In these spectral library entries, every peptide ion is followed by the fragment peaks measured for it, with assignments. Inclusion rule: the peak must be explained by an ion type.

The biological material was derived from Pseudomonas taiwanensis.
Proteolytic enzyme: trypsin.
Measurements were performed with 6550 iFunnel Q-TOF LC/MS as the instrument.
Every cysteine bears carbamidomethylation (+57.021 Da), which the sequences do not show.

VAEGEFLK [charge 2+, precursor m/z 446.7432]
72.081 | 100.0 [V immonium]
86.099 | 4.9 [L/I immonium]
102.055 | 4.5 [E immonium]
120.080 | 7.9 [F immonium]
143.118 | 43.5 [a2]
171.113 | 28.2 [b2]
260.198 | 9.7 [y2]
300.152 | 2.9 [b3]
407.266 | 4.0 [y3]
593.326 | 9.2 [y5]
722.372 | 30.3 [y6]
793.410 | 17.6 [y7]
Probability correct: 90%

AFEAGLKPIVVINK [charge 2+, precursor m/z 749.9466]
70.065 | 63.8 [P immonium]
84.081 | 52.7 [K-NH3 immonium]
86.096 | 46.3 [L/I immonium]
129.102 | 100.0 [y1-H2O]
130.088 | 26.9 [y1-NH3]
147.112 | 86.4 [y1]
219.113 | 59.1 [b2]
261.156 | 95.6 [y2]
374.238 | 58.2 [y3]
419.193 | 56.1 [b4]
476.209 | 51.2 [b5]
513.805 | 33.1 [b10^2]
589.298 | 46.2 [b6]
717.397 | 43.7 [b7]
741.440 | 45.7 [prec-NH3^2]
910.603 | 51.3 [y8]
1125.651 | 35.2 [b11]
Probability correct: 99%